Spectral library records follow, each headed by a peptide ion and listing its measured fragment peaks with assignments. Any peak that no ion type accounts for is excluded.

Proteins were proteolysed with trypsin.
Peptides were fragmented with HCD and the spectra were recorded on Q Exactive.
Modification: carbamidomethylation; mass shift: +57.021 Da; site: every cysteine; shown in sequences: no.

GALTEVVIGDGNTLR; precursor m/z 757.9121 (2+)
175.118 18 y1
197.128 8 internal LT-H2O
215.138 7 internal LT
231.096 9 internal TE
242.149 13 b3
325.185 10 b4-H2O
330.165 10 internal TEV
343.196 13 b4
454.228 17 b5-H2O
472.237 12 b5
543.313 8 a6
553.295 19 b6-H2O
560.313 29 y5
571.306 21 b6
670.374 17 b7
675.340 20 y6
732.360 100 y7
748.901 10 precursor-H2O²⁺
845.443 75 y8
944.514 71 y9
1043.579 36 y10
1172.620 17 y11
1273.671 11 y12
Assignment confidence: firm, 99%

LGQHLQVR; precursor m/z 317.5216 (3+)
72.081 6 imm V
84.045 3 imm Q-NH3
86.097 100 imm L/I
110.071 14 imm H
143.117 18 a2
158.092 3 y1-NH3
171.112 4 b2
175.118 14 y1
186.086 7 internal GQ
274.186 5 y2
323.144 8 internal GQH
326.696 39 y5²⁺
382.212 9 y6-NH3²⁺
410.723 9 y7-NH3²⁺
419.236 41 y7²⁺
436.229 3 b4
515.327 23 y4
652.386 19 y5
Assignment confidence: firm, 99%

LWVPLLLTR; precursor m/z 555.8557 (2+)
86.097 48 imm L/I
175.118 5 y1
183.149 5 internal PL-CO
197.127 2 internal VP
211.143 5 internal PL
215.137 3 internal LT
272.174 24 a2
300.169 81 b2
310.210 2 internal VPL
324.226 2 internal PLL
356.737 17 y6²⁺
389.248 2 y3
399.236 2 b3
406.271 2 y7²⁺
502.334 2 y4
615.414 5 y5
712.467 100 y6
811.534 36 y7
Assignment confidence: firm, 99%

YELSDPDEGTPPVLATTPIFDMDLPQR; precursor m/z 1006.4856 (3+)
211.143 6 internal PI
265.116 4 a2
293.111 17 b2
294.180 9 internal PPV
400.228 24 y3
407.263 8 internal PPVL
478.301 6 internal PPVLA
513.312 16 y4
590.242 4 b5-H2O
608.253 14 b5
616.308 21 y10²⁺
628.342 6 y5
666.833 4 y11²⁺
759.378 9 y6
874.403 11 y7
946.998 6 y17-H2O²⁺
949.372 5 b8
956.003 14 y17²⁺
1021.474 21 y8
1089.432 13 b10-H2O
1107.441 29 b10
1134.557 7 y9
1231.609 100 y10
1332.659 11 y11
1400.619 18 b13
1433.708 9 y12
1504.738 5 y13
Assignment confidence: firm, 99%

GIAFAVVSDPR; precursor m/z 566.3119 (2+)
86.097 53 imm L/I
120.080 30 imm F
143.117 26 a2
171.112 26 b2
175.118 14 y1
185.128 3 internal IA
191.117 9 internal AF-CO
219.112 10 internal AF
242.149 25 b3
272.170 100 y2
290.147 7 internal AFA
361.223 6 a4
389.214 6 b4
432.258 4 a5
460.246 5 b5
474.226 6 y4
573.297 15 y5
672.363 22 y6
743.399 22 y7
890.464 11 y8
961.504 8 y9
Assignment confidence: firm, 99%